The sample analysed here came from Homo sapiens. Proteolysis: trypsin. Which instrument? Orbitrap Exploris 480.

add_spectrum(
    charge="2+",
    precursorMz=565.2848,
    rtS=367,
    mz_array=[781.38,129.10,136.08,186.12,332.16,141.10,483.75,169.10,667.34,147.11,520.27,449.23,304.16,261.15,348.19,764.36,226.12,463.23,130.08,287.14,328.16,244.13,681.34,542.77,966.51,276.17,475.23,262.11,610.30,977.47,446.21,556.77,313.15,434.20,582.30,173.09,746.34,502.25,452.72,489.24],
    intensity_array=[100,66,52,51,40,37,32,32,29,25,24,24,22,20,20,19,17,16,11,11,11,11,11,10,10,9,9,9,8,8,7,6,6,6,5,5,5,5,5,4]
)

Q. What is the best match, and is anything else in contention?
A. YK(cam)NFATSNK
Est. probability: 85%

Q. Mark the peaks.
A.
261.15	y2
348.19	y3
449.23	y4
520.27	y5
667.34	y6
781.38	y7
966.51	y8
483.75	y8(2+)
463.23	b3
610.30	b4
681.34	b5
129.10	y1-18
244.13	y2-17
332.16	b2-17
446.21	b3-17
764.36	b6-18
582.30	a4
556.77	parent-17(2+)
173.09	internal-AT
434.20	internal-NFAT
136.08	immonium Y